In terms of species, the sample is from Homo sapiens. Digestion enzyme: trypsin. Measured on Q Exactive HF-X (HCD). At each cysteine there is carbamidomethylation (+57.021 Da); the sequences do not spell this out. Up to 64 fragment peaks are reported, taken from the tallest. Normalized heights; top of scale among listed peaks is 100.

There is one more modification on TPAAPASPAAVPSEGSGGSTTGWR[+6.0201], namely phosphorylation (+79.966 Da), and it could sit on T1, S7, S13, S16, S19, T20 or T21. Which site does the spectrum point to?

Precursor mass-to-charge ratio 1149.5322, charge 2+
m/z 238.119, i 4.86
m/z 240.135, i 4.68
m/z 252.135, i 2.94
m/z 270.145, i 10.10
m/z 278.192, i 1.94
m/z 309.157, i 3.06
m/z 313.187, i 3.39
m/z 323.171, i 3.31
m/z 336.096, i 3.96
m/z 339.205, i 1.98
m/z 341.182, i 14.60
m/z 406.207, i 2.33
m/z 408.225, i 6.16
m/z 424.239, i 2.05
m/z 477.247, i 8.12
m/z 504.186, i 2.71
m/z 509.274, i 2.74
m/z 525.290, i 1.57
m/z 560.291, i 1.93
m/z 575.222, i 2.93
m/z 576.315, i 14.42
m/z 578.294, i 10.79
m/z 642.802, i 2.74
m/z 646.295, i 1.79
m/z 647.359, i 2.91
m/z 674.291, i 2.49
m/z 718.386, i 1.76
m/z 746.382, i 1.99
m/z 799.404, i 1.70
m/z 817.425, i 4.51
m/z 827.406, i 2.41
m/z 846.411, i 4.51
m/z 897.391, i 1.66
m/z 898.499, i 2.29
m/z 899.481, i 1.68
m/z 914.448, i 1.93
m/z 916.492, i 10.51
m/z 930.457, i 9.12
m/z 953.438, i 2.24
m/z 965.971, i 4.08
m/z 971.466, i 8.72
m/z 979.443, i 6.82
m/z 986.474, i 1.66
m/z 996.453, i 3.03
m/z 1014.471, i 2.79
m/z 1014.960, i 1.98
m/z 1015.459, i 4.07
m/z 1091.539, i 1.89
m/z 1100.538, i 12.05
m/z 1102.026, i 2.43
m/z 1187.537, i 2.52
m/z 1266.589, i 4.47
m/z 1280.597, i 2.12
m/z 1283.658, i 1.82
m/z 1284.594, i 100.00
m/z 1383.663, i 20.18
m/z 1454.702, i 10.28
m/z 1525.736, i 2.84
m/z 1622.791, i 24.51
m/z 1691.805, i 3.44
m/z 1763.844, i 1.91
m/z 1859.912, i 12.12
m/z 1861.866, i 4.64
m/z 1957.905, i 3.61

S7 fits b3 at 270.145, b4 at 341.182 and y20^2+ at 979.443; the alternative, T1, fails to. The signal assigned to y13 at 1284.594, y14 at 1383.663 and y17 at 1622.791 is compatible with S7 and not with S13. S7 accounts for y13 at 1284.594, y14 at 1383.663 and y17 at 1622.791, which S16 cannot do. Answer: S7 (TPAAPAS[+79.9663]PAAVPSEGSGGSTTGWR[+6.0201]).

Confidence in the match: 0.99
Peaks accounted for: 1284.594 -> y13 | 1622.791 -> y17 | 1383.663 -> y14 | 341.182 -> b4 | 1859.912 -> y20-H3PO4 | 1100.538 -> parent-H3PO4^2+ | 578.294 -> b7-H3PO4 | 916.492 -> b11-H3PO4 | 1454.702 -> y15 | 270.145 -> b3 | 930.457 -> y20-H3PO4^2+ | 971.466 -> y10 | 979.443 -> y20^2+ | 408.225 -> PAAPA internal | 240.135 -> PAA internal | 817.425 -> b10-H3PO4 | 846.411 -> y18-H3PO4^2+ | 1266.589 -> y13-H2O | 965.971 -> y21-H3PO4^2+ | 1015.459 -> y21^2+ isotope | 336.096 -> PAS[+79.9663] internal | 1957.905 -> y20 | 1691.805 -> y18-H3PO4 | 313.187 -> a4 | 323.171 -> b4-H2O | 996.453 -> b11-H2O | 252.135 -> b3-H2O | 575.222 -> PAAPAS[+79.9663] internal | 1525.736 -> y16 | 1014.471 -> b11 | 509.274 -> b6 | 642.802 -> y13^2+ | 504.186 -> PAS[+79.9663]PA internal | 1187.537 -> y12 | 827.406 -> y8 | 424.239 -> y3 | 746.382 -> b9-H3PO4 | 339.205 -> PAAV internal | 1014.960 -> y21^2+ | 914.448 -> y9 | 897.391 -> b10-H2O | 986.474 -> a11 | 525.290 -> y4